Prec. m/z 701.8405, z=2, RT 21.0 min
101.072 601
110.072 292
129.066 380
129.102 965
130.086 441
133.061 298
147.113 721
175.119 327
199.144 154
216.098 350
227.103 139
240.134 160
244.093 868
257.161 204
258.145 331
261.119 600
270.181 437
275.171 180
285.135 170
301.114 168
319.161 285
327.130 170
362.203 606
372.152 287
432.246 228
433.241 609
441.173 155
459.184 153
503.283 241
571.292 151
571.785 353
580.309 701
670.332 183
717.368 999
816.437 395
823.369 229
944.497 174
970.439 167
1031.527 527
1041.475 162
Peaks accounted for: 147.113 y1+, 275.171 y2+, 362.203 y3+, 433.241 y4+, 580.309 y5+, 717.368 y6+, 816.437 y7+, 944.497 y8+, 1031.527 y9+, 129.066 b2+, 244.093 b3+, 372.152 b4+, 459.184 b5+, 823.369 b8+, 970.439 b9+, 1041.475 b10+, 129.102 y1-H2O+, 130.086 y1-NH3+, 257.161 y2-H2O+, 258.145 y2-NH3+, 571.292 y10-H2O++, 571.785 y10-NH3++, 441.173 b5-H2O+, 101.072 a2+, 216.098 a3+, 285.135 int(HF), 301.114 int(GDQ), 110.072 Imm-H
Likeliest peptide: AGDQSQVHFASQK - 99%
Modifications: none
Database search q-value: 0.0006
Order not fixed by the main ion series: A1-G2

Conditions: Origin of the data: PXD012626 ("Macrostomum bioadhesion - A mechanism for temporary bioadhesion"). This sample is of Macrostomum lignano origin. Recorded for this sample: strain: DV1. Proteins were digested with trypsin. Precursors were fragmented using HCD; instrument: Q Exactive.